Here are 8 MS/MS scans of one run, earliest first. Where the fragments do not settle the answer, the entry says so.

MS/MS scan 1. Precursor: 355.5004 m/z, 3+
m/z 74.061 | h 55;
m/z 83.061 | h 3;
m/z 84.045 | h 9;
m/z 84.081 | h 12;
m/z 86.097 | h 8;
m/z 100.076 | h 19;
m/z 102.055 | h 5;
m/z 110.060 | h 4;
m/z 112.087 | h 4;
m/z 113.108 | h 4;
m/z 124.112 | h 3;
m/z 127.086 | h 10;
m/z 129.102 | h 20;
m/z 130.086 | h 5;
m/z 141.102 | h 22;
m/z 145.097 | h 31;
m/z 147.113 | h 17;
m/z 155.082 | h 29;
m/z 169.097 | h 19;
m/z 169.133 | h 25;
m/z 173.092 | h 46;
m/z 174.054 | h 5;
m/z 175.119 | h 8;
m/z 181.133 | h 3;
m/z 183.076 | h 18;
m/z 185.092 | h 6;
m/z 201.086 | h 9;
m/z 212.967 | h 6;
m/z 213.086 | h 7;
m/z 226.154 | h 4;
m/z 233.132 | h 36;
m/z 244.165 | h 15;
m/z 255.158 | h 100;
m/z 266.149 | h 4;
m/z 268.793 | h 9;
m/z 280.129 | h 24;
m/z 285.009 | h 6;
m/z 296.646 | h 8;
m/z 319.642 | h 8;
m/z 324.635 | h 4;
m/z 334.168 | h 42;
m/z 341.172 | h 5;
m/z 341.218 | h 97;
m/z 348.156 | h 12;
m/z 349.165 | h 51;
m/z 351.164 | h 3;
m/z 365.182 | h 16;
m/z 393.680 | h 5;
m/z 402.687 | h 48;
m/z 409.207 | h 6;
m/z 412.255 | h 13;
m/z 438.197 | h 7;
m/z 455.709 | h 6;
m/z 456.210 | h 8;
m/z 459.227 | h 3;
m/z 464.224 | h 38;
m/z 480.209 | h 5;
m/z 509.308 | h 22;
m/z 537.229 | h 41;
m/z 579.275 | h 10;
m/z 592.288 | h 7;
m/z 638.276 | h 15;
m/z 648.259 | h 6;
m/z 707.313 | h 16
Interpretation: M[Oxidation]LPDKDC[Propionamide]R - almost certain
Ion assignments: imm(K-NH3) at 84.081, imm(L/I) at 86.097, imm(R-NH3) at 112.087, y1 at 175.119, a2 at 233.132, y6 3+ at 268.793, y4 2+ at 296.646, precursor-CH4SO 3+ at 334.168, y2 at 349.165, y6-H2O 2+ at 393.680, y6 2+ at 402.687, b4-CH4SO at 409.207, y7 2+ at 459.227, y4 at 592.288, y5 at 707.313

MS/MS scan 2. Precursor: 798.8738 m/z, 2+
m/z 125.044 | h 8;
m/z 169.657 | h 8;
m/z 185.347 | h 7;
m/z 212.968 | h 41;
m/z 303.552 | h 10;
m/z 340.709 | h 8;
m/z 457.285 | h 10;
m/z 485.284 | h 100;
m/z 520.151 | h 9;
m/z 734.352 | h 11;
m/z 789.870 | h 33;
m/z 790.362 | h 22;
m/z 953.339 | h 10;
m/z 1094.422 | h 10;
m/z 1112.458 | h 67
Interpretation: ERGPGEGAGEGDPVGGR - about even
Ion assignments: y5 at 485.284, y16 2+ at 734.352, precursor-H2O 2+ at 789.870, precursor-NH3 2+ at 790.362, b12 at 1112.458

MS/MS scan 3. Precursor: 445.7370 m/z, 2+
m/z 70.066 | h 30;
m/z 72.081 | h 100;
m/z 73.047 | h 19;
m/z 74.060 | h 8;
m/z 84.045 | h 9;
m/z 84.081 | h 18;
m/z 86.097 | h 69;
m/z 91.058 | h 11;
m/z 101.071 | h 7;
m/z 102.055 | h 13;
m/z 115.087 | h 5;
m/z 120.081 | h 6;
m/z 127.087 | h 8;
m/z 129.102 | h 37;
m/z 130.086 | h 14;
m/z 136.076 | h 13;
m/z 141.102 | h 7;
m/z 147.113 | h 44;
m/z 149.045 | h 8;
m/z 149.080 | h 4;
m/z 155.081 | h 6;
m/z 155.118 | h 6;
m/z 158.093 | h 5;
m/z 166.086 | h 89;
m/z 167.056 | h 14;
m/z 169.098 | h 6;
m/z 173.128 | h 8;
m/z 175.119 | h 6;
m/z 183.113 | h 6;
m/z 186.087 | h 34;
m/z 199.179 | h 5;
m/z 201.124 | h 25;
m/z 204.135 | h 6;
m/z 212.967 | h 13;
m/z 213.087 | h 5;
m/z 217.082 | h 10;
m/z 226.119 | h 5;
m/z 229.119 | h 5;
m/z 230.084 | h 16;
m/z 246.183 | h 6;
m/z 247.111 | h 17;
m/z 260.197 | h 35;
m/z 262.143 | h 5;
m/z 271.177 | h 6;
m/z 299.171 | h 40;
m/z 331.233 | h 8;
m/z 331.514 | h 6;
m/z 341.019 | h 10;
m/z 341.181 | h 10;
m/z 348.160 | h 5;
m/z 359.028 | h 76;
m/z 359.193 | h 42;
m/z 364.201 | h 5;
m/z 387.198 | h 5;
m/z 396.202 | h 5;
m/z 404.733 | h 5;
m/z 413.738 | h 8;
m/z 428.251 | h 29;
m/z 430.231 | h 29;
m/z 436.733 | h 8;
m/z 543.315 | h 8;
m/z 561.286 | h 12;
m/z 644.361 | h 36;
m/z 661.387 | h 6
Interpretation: VM[Oxidation]TIAPDK - almost certain
Ion assignments: imm(P) at 70.066, imm(V) at 72.081, imm(T) at 74.060, imm(K-NH3) at 84.081, imm(L/I) at 86.097, y1-H2O at 129.102, y1-NH3 at 130.086, y1 at 147.113, b2-CH4SO at 183.113, b2 at 247.111, y2 at 262.143, y3-H2O at 341.181, b3 at 348.160, y3 at 359.193, y7-CH4SO 2+ at 364.201, y7-H2O 2+ at 387.198, y7 2+ at 396.202, precursor-CH4SO 2+ at 413.738, y4 at 430.231, precursor-H2O 2+ at 436.733, y5 at 543.315, y6 at 644.361

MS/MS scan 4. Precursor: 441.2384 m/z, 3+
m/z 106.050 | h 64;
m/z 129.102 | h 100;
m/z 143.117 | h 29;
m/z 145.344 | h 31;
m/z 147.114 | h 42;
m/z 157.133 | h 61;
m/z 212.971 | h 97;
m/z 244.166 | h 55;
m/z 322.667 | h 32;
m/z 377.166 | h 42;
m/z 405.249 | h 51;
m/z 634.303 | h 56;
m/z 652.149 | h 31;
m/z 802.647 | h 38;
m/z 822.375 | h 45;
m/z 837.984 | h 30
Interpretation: KLYPSVEKPSSS - highly likely
Ion assignments: y1 at 106.050, y4 at 377.166, b3 at 405.249, y6 at 634.303

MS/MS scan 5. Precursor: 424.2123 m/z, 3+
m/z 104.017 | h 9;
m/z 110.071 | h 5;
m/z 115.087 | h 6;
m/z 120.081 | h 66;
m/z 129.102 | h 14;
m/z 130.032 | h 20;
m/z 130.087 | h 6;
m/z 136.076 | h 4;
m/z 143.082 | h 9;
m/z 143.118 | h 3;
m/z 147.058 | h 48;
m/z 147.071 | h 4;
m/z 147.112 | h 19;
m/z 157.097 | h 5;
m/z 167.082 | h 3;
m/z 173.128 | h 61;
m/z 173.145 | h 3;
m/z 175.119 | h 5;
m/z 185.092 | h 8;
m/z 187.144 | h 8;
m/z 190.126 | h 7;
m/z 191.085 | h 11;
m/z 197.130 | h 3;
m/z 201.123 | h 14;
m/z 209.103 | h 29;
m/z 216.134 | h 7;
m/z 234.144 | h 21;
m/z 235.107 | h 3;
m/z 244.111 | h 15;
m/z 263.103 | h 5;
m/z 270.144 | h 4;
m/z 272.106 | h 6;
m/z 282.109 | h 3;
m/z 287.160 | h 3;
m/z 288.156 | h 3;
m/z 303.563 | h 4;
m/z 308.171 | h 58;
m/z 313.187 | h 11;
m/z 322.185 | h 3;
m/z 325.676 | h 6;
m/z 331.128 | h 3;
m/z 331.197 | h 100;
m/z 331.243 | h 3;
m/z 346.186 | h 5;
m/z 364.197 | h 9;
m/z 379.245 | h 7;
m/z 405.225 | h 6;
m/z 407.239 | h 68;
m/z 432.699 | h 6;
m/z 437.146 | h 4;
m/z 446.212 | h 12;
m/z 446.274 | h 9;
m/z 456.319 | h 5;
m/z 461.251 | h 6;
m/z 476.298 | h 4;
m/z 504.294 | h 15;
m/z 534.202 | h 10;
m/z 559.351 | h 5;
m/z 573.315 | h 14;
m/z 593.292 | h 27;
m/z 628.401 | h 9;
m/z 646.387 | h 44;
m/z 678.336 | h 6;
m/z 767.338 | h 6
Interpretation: AHVVPC[Propionamide]FDPSK - almost certain
Ion assignments: imm(H) at 110.071, imm(F) at 120.081, y1-H2O at 129.102, y1-NH3 at 130.087, y1 at 147.112, y3-H2O 2+ at 157.097, internal PS-H2O at 167.082, internal PS at 185.092, internal VP at 197.130, b2 at 209.103, y2-H2O at 216.134, y2 at 234.144, internal FD-CO at 235.107, internal PC[Propionamide]-CO at 244.111, internal FD at 263.103, internal PC[Propionamide] at 272.106, b3 at 308.171, y3-H2O at 313.187, y3 at 331.197, a4 at 379.245, b4 at 407.239, y7 2+ at 432.699, internal C[Propionamide]FD at 437.146, a5 at 476.298, b5 at 504.294, internal PC[Propionamide]FD at 534.202, y5 at 593.292, b6 at 678.336, y6 at 767.338

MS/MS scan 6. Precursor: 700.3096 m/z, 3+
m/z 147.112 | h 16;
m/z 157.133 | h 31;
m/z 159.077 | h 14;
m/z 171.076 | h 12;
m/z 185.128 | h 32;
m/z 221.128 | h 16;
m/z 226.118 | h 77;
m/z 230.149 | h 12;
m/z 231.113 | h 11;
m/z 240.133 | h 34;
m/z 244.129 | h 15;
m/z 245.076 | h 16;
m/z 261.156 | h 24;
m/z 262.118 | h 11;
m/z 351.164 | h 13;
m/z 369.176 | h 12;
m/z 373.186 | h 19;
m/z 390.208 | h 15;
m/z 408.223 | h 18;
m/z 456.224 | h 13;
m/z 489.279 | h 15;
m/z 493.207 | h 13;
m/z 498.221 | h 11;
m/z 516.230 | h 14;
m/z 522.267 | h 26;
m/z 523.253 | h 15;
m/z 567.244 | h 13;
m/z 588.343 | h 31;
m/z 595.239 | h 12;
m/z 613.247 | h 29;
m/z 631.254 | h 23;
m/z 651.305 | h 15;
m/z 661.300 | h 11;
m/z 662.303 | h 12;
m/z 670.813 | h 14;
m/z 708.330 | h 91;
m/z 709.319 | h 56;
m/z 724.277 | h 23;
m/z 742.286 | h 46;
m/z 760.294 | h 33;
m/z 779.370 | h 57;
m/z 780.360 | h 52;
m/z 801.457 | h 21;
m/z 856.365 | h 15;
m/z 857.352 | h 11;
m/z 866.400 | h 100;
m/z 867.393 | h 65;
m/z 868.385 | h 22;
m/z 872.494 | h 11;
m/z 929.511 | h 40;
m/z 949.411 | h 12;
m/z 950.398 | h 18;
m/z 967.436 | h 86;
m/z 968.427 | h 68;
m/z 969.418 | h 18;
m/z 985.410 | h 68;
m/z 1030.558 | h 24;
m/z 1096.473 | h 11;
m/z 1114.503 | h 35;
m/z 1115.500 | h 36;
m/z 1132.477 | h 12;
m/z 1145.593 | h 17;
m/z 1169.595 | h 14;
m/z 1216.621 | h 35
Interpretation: EKEEDEPQFTSAGENFNK - almost certain
Ion assignments: y1 at 147.112, internal SA at 159.077, internal PQ at 226.118, a2 at 230.149, b2-H2O at 240.133, y2-NH3 at 244.129, internal ED at 245.076, y2 at 261.156, internal NF at 262.118, b3-H2O at 369.176, internal PQF at 373.186, y3 at 408.223, b8 2+ at 493.207, b4-H2O at 498.221, b4 at 516.230, y4 at 522.267, b5-H2O at 613.247, b5 at 631.254, y5 at 651.305, y6 at 708.330, b6-H2O at 742.286, b6 at 760.294, y7 at 779.370, b7 at 857.352, y8 at 866.400, y9 at 967.436, b8 at 985.410, y10 at 1114.503, y10 iso1 at 1115.500, b9 at 1132.477
Likely co-fragmented peptide: AIADTGANVVVTGGR, charge 2, m/z 700.88; its peaks: b2 at 185.128, y4 at 390.208, y5 at 489.279, y6 at 588.343, y8 at 801.457, y9 at 872.494, y10 at 929.511, y11 at 1030.558, y12 at 1145.593, y13 at 1216.621

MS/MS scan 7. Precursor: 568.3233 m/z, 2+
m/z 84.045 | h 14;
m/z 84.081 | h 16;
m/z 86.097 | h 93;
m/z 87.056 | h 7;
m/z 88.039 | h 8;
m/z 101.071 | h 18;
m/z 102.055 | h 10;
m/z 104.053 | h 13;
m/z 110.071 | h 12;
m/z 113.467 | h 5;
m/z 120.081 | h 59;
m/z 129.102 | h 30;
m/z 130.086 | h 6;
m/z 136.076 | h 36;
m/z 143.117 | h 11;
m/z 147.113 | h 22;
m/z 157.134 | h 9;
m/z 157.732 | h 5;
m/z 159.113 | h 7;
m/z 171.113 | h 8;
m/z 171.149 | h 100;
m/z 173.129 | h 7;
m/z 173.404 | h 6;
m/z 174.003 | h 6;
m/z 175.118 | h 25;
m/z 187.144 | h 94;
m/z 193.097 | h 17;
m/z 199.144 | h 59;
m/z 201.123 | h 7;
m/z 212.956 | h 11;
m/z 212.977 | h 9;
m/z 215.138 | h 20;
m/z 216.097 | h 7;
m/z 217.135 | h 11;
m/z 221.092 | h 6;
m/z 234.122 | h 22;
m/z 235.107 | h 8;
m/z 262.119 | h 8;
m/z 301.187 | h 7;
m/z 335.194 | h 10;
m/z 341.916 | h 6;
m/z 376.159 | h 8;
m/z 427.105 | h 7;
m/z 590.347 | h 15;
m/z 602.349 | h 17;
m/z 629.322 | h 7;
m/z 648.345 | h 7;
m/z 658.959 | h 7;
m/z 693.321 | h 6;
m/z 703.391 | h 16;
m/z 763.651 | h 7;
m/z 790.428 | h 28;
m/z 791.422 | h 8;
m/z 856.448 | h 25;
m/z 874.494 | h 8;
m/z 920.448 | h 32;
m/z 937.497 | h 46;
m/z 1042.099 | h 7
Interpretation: VVFSTGPLSTK - almost certain
Ion assignments: imm(K-NH3) at 84.081, imm(L/I) at 86.097, imm(F) at 120.081, y1-H2O at 129.102, y1-NH3 at 130.086, y1 at 147.113, a2 at 171.149, internal LS-CO at 173.129, b2 at 199.144, internal LS at 201.123, internal FS at 235.107, y3 at 335.194, y6 at 602.349, y7 at 703.391, y8 at 790.428, y9 at 937.497

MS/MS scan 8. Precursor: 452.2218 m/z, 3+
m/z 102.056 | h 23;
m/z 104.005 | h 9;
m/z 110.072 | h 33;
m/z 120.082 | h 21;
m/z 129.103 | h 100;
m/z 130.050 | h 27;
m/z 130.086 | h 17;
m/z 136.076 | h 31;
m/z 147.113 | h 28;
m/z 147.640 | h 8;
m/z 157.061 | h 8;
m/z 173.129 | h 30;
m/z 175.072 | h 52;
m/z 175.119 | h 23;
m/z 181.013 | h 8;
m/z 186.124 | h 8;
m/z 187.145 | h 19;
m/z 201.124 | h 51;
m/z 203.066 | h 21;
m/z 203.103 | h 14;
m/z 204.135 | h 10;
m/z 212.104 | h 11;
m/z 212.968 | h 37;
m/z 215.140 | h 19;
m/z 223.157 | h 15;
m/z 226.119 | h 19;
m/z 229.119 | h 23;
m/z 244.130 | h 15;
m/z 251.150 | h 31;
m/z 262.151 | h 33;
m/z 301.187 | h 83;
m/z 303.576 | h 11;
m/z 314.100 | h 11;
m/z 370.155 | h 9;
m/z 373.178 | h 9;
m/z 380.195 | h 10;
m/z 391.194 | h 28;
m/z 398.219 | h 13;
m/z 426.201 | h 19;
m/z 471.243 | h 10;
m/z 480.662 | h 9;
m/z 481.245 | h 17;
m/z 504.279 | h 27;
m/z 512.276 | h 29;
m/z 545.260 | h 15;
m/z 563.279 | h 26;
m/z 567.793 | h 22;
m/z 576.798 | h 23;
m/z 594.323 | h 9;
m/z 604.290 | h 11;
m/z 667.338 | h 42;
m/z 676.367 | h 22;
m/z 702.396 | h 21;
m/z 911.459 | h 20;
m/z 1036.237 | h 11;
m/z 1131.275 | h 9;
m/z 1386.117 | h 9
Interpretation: DSELDKYLESR - almost certain
Ion assignments: imm(E) at 102.056, imm(Y) at 136.076, a2 at 175.072, y1 at 175.119, b2 at 203.066, y4-NH3 2+ at 244.130, y2 at 262.151, b3-H2O at 314.100, y3 at 391.194, y6 2+ at 398.219, y4 at 504.279, y8 2+ at 512.276, y9-H2O 2+ at 567.793, y9 2+ at 576.798, y5 at 667.338

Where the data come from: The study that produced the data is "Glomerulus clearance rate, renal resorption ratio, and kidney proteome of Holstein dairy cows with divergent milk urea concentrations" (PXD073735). organism=Bos taurus. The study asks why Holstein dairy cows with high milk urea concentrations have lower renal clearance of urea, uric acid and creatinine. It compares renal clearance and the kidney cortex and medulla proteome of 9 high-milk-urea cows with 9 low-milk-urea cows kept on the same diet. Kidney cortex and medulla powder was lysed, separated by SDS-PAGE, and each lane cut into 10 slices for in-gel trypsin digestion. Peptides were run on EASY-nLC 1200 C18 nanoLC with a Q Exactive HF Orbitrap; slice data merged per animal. The protease used was trypsin. Acquired on Q Exactive HF.